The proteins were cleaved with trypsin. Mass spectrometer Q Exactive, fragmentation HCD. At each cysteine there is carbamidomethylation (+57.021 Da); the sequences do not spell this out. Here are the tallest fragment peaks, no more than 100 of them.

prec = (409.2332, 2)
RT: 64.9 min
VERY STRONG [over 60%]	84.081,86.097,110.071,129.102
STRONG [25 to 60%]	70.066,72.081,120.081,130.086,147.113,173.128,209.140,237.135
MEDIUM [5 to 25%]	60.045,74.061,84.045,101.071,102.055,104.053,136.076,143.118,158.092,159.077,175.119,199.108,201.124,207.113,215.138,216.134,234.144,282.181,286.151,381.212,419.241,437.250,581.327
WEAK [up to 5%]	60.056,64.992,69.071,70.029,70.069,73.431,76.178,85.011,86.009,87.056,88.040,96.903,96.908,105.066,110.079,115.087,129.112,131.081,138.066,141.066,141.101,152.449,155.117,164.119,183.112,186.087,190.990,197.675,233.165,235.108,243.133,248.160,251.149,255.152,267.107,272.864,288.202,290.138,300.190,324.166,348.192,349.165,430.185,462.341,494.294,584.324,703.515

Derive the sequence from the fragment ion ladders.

A neutral mass of 816.452 Da follows from the precursor at m/z 409.2332 with charge 2+.

y ladder from the C-terminus, baseline water + proton = 19.018:
y1 147.113: +128.095 = K
y2 234.144: +87.031 = S
y3 381.212: +147.068 = F
y4 494.294: +113.082 = L/I
y5 581.327: +87.033 = S
MH+ exceeds the last y ion by 236.13, corresponding to a gap that could be H + V

b ladder as read from the N-terminus, with a proton (1.007) as the base:
b2 237.135: +236.128 = a gap that could be H + V
b3 324.166: +87.031 = S
b4 437.250: +113.084 = L/I
b5 584.324: +147.074 = F
Interval from the last b ion to the full peptide (MH+ less H2O): 215.12 = a gap that could be K + S

Sequence with mass gaps: [236.128]SLFSK. Any L could be I.

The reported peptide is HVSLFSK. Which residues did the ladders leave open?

- HV: calculated 236.127, observed 236.128
Its calculated mass is 816.449 Da, and the precursor gives 816.452.

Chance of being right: 0.99
Annotation: 147.113 -> y1, 234.144 -> y2, 381.212 -> y3, 494.294 -> y4, 581.327 -> y5, 237.135 -> b2, 324.166 -> b3, 437.250 -> b4, 584.324 -> b5, 129.102 -> y1-H2O, 130.086 -> y1-NH3, 216.134 -> y2-H2O, 419.241 -> b4-H2O, 209.140 -> a2, 173.128 -> int. SL-CO, 183.112 -> int. SL-H2O, 201.124 -> int. SL, 207.113 -> int. FS-CO, 235.108 -> int. FS, 282.181 -> int. VSL-H2O, 300.190 -> int. VSL, 348.192 -> int. SLF, 60.045 -> imm. S, 72.081 -> imm. V, 84.081 -> imm. K-NH3, 86.097 -> imm. L/I, 110.071 -> imm. H, 120.081 -> imm. F